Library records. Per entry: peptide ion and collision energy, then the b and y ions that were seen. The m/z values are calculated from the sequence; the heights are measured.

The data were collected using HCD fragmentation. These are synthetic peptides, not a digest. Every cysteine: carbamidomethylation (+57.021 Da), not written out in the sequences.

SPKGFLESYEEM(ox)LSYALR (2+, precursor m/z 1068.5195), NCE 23
175.119 7 y1
313.187 9 b3
359.240 9 y3
517.277 5 b5
609.336 8 y5
630.361 12 b6
759.404 18 b7
846.436 4 b8
869.455 8 y7
976.477 100 y16++
998.498 8 y8
1009.499 4 b9
1127.540 11 y9
1138.542 4 b10
1290.604 3 y10
1377.635 15 y11
1506.678 6 y12

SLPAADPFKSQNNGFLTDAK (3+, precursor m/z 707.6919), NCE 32
147.113 27 y1
201.123 48 b2
218.150 100 y2
298.176 7 b3
333.177 24 y3
369.213 3 b4
434.225 36 y4
440.250 2 b5
490.246 1 y9++
547.309 27 y5
555.277 2 b6
652.330 2 b7
661.839 18 y12++
694.377 10 y6
735.373 7 y13++
751.398 26 y7
783.899 87 y14++
841.413 15 y15++
865.441 13 y8
876.931 28 y16++
912.450 25 y17++
952.463 9 b18++
960.976 20 y18++
979.484 14 y9
1107.543 5 y10
1194.575 23 y11
1322.670 5 y12
1566.791 3 y14

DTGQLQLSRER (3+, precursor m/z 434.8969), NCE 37
175.119 39 y1
217.082 16 b2
230.635 1 y3++
274.151 6 y4++
304.162 9 y2
330.693 14 y5++
394.722 28 y6++
402.162 1 b4
451.264 51 y7++
460.263 2 y3
500.265 1 b9++
515.294 18 y8++
543.804 100 y9++
547.295 6 y4
594.328 3 y10++
660.379 7 y5
756.389 1 b7
788.437 4 y6
901.521 3 y7

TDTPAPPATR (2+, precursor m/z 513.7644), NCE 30
175.119 4 y1
217.082 52 b2
271.158 64 y5++
306.677 3 y6++
318.130 27 b3
355.203 90 y7++
405.727 47 y8++
444.257 10 y4
486.219 8 b5
541.309 85 y5
583.272 2 b6
612.346 19 y6
709.399 100 y7
810.447 6 y8